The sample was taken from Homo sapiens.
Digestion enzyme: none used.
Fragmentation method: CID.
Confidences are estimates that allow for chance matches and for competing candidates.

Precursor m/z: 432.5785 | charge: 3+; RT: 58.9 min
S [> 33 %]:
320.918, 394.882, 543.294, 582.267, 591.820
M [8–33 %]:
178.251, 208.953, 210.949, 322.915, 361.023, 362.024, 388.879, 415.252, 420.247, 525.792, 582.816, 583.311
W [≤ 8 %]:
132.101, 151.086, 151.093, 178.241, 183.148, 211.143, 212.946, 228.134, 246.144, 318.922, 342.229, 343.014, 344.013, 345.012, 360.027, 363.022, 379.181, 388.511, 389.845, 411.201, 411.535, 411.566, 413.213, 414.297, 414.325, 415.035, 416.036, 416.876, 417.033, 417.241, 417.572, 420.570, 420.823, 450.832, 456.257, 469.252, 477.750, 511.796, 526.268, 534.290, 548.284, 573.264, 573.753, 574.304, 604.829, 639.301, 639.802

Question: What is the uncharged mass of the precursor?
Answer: A neutral mass of 1294.714 Da follows from (m/z − 1.00728) × 3.

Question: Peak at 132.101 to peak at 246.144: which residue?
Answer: The spacing comes out at 114.043. That corresponds to asparagine (N), residue mass 114.043.

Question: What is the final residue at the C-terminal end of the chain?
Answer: That is leucine or isoleucine (L/I).

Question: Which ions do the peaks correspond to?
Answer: y1 (132.101) | a2 (183.148) | b2 (211.143) | y2-H2O (228.134) | y2 (246.144) | y10³⁺ (394.882) | b8²⁺ (469.252) | b9²⁺ (525.792) | y9-H2O²⁺ (534.290) | y9²⁺ (543.294) | b10-NH3²⁺ (574.304) | b10²⁺ (582.816) | y10-NH3²⁺ (583.311) | y10²⁺ (591.820)

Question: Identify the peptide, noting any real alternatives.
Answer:
  LPSAQRFHINL (99%)